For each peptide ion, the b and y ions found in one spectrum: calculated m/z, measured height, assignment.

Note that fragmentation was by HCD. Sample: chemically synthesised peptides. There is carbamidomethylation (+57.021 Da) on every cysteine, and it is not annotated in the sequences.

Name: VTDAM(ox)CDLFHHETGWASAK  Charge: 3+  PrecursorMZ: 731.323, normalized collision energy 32
147.113 37 y1+
201.123 80 b2+
218.150 6 y2+
305.182 34 y3+
316.150 13 b3+
376.219 26 y4+
387.187 10 b4+
493.738 24 y9++
562.268 29 y10++
619.320 11 y6+
635.802 23 y11++
692.344 9 y12++
720.367 29 y7+
749.857 23 y13++
829.873 90 y14++
849.410 35 y8+
903.390 63 y15++
938.909 52 y16++
986.469 43 y9+
996.422 100 y17++
1046.946 53 y18++
1123.528 13 y10+

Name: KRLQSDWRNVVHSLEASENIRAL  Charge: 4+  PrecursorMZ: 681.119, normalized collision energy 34
132.102 6 y1+
203.139 3 y2+
285.203 2 b2+
359.240 9 y3+
364.706 1 b6++
428.570 4 b10+++
437.243 1 y8++
447.237 1 y12+++
461.593 4 b11+++
472.324 8 y4+
507.280 34 b12+++
513.283 3 y14+++
535.796 2 b8++
536.290 46 b13+++
558.306 1 y10++
573.985 7 b14+++
586.367 23 y5+
592.818 7 b9++
616.999 27 b15+++
640.678 10 b16+++
642.352 26 b10++
665.357 12 y17+++
669.689 2 b17+++
670.352 6 y12++
691.886 100 b11++
712.703 1 b18+++
715.410 17 y6+
728.405 82 b6+
760.416 28 b12++
769.420 3 y14++
802.442 40 y7+
803.932 10 b13++
860.474 2 b14++
873.479 41 y8+
924.995 6 b15++
960.514 2 b16++
1002.521 35 y9+
1115.605 7 y10+
1184.628 2 b9+
1202.638 6 y11+

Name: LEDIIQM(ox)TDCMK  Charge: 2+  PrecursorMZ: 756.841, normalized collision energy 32
147.113 26 y1+
243.134 44 b2+
358.161 100 b3+
438.184 12 y3+
471.245 26 b4+
801.294 15 y6+
929.353 19 y7+
1042.437 27 y8+
1075.498 26 b9+
1155.521 9 y9+
1270.548 15 y10+

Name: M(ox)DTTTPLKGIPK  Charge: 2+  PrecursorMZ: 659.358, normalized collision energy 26
147.113 4 y1+
244.166 100 y2+
263.070 25 b2+
357.250 2 y3+
364.117 12 b3+
376.755 1 y7++
414.271 9 y4+
465.165 3 b4+
481.237 1 b9++
528.327 21 y10++
542.366 3 y5+
566.213 5 b5+
585.840 2 y11++
586.305 1 b11++
655.450 1 y6+
752.503 43 y7+
776.349 1 b7+
853.551 21 y8+
954.598 21 y9+
961.466 7 b9+
1055.646 14 y10+
1074.550 72 b10+
1170.673 4 y11+

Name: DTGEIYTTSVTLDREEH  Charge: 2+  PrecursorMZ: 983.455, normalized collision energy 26
156.077 49 y1+
217.082 13 b2+
274.103 7 b3+
285.119 10 y2+
403.146 100 b4+
414.162 4 y3+
516.230 47 b5+
570.263 25 y4+
593.789 2 y10++
644.312 9 y11++
679.293 22 b6+
685.290 21 y5+
725.844 39 y12++
780.341 14 b7+
782.386 38 y13++
798.374 18 y6+
846.907 7 y14++
875.418 24 y15++
881.389 8 b8+
899.422 60 y7+
925.942 32 y16++
968.421 3 b9+
998.490 27 y8+
1067.489 3 b10+
1085.522 51 y9+
1168.537 3 b11+
1186.570 50 y10+
1287.618 64 y11+
1450.681 61 y12+
1552.749 2 b14+
1563.765 11 y13+
1681.792 4 b15+
1810.834 13 b16+

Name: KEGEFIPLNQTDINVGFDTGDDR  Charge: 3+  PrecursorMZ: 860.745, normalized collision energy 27
175.119 7 y1+
290.146 13 y2+
444.209 4 b4+
462.194 5 y4+
491.217 3 y9++
563.242 17 y5+
578.803 5 b10++
591.277 7 b5+
629.327 4 b11++
686.841 10 b12++
704.361 81 b6+
743.383 4 b13++
800.404 4 b14++
801.414 5 b7+
825.337 15 y7+
849.938 11 b15++
882.359 100 y8+
914.498 9 b8+
938.937 18 y17++
981.427 23 y9+
1028.541 6 b9+
1095.470 30 y10+
1156.600 5 b10+
1208.554 7 y11+
1257.647 4 b11+
1323.581 12 y12+
1372.674 7 b12+
1424.629 6 y13+
1485.758 5 b13+

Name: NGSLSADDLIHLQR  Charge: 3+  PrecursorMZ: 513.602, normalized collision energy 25
172.072 15 b2+
175.119 2 y1+
259.104 9 b3+
277.164 4 y4++
303.178 5 y2+
333.706 1 y5++
372.188 1 b4+
390.248 3 y6++
416.262 6 y3+
447.761 5 y7++
505.275 13 y8++
540.793 35 y9++
553.320 18 y4+
584.309 100 y10++
640.852 60 y11++
666.405 7 y5+
684.367 28 y12++
712.878 18 y13++
779.489 2 y6+
894.516 2 y7+
1009.543 3 y8+
1080.580 2 y9+
1167.612 3 y10+

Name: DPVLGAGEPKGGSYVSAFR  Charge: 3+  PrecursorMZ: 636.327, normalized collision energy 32
175.119 7 y1+
213.087 39 b2+
312.155 72 b3+
322.187 2 y2+
393.224 2 y3+
425.239 13 b4+
480.257 12 y4+
482.261 6 b5+
536.283 9 y10++
553.298 3 b6+
579.325 7 y5+
584.809 77 y11++
677.841 13 y13++
713.360 15 y14++
714.362 4 b15++
739.362 1 b8+
741.870 100 y15++
798.412 74 y16++
829.420 5 y7+
847.947 17 y17++
886.442 9 y8+
943.463 40 y9+
1071.558 7 y10+
1168.611 34 y11+
1297.654 1 y12+
1354.675 1 y13+

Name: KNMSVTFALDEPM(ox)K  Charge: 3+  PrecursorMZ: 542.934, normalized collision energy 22
147.113 16 y1+
231.112 2 b4++
318.139 2 y5++
331.171 5 b6++
374.681 22 y6++
391.201 32 y3+
404.705 11 b7++
410.199 12 y7++
440.223 36 b8++
461.218 2 b4+
483.734 16 y8++
496.765 8 b9++
520.244 19 y4+
554.279 6 b10++
560.286 20 b5+
635.271 100 y5+
661.334 37 b6+
748.355 72 y6+
808.402 39 b7+
819.392 37 y7+
879.439 49 b8+
966.460 10 y8+
992.523 3 b9+

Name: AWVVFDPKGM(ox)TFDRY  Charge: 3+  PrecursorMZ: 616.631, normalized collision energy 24
182.081 1 y1+
258.124 100 b2+
338.182 2 y2+
357.192 40 b3+
453.209 1 y3+
456.261 8 b4+
517.242 1 y8++
565.769 64 y9++
600.278 1 y4+
603.329 2 b5+
623.282 11 y10++
696.816 54 y11++
701.325 1 y5+
718.356 1 b6+
746.350 77 y12++
795.885 88 y13++
888.924 1 y14++
905.382 2 y7+
1130.530 2 y9+
1245.557 1 y10+
1392.625 1 y11+

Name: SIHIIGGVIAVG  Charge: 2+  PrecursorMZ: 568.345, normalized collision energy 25
175.108 24 y2+
246.145 6 y3+
338.182 2 b3+
359.229 2 y4+
389.235 6 b8++
445.777 52 b9++
451.266 5 b4+
481.295 70 b10++
530.829 6 b11++
564.350 6 b5+
572.340 1 y7+
621.372 2 b6+
678.393 3 b7+
777.462 51 b8+
890.546 42 b9+
961.583 100 b10+

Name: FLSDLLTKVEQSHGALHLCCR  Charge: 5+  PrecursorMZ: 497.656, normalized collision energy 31
175.119 8 y1+
261.160 27 b2+
304.636 11 y4++
335.150 8 y2+
348.192 3 b3+
373.165 21 y5++
375.180 12 y9+++
404.190 6 y10+++
429.707 3 y6++
463.219 6 b4+
489.891 4 y12+++
493.737 31 y8++
495.180 37 y3+
522.914 16 y13+++
562.266 27 y9++
565.612 51 y14+++
576.303 4 b5+
599.295 100 y15+++
605.782 23 y10++
608.264 40 y4+
636.989 77 y16+++
669.811 11 y11++
674.684 48 y17+++
713.026 42 y18+++
734.333 36 y12++
742.037 38 y19+++
745.323 20 y5+
783.867 59 y13++
847.914 18 y14++
858.407 6 y6+
898.438 16 y15++
986.466 10 y8+

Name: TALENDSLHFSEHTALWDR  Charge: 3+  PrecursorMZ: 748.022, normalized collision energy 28
173.092 71 b2+
175.119 22 y1+
286.176 25 b3+
290.146 4 y2+
415.219 7 b4+
449.730 7 y7++
476.225 11 y3+
557.767 5 y9++
589.309 9 y4+
631.302 12 y10++
644.289 2 b6+
660.346 18 y5+
699.831 40 y11++
741.336 8 b13++
756.373 10 y12++
761.394 23 y6+
791.860 5 b14++
799.889 35 y13++
827.379 2 b15++
844.405 2 b8+
857.403 28 y14++
883.921 2 b16++
898.453 15 y7+
914.424 87 y15++
978.945 100 y16++
981.464 2 b9+
1027.496 13 y8+
1034.474 2 b18++
1035.487 92 y17++
1071.006 9 y18++
1114.528 19 y9+
1261.596 17 y10+
1344.607 2 b12+
1398.655 6 y11+